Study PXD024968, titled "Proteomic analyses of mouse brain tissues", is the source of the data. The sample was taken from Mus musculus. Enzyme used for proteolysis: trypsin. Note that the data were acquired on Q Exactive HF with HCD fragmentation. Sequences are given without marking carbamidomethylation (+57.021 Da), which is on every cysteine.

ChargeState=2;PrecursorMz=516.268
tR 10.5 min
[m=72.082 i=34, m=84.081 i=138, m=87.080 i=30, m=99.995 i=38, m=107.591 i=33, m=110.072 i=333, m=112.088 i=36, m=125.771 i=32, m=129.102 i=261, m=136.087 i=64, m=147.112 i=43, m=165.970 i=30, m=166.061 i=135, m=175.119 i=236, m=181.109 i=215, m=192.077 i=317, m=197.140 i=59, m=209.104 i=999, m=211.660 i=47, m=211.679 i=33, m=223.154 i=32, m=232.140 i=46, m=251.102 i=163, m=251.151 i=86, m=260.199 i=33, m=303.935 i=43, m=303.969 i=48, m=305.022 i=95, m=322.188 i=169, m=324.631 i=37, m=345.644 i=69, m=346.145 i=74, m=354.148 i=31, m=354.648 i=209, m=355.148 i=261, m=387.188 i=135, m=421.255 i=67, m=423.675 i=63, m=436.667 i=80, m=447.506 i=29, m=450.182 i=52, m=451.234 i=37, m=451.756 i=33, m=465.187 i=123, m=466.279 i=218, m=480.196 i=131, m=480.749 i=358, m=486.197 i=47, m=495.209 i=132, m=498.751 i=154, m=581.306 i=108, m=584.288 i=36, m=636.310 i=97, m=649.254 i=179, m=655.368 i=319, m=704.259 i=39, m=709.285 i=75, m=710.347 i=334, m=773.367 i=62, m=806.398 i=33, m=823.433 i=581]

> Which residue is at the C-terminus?
R, arginine.

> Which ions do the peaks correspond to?
175.119,y1 +R
466.279,y3 +KY
581.306,y4 +D
710.347,y5 +E
823.433,y6 +L
480.749,y7++ +H
209.104,b2 +AH
322.188,b3 +L
451.234,b4 +E
806.398,y6-NH3
181.109,a2
223.154,int HL-CO
251.151,int HL
84.081,Imm-K-NH3
110.072,Imm-H
112.088,Imm-R-NH3

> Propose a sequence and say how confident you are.
1) AHLEDKYR 99%

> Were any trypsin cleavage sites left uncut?
No cut occurred after K6, so the count is 1.

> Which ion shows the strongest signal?
m/z 209.104 corresponds to b2, i.e. the first 2 residues (AH), charge 1+.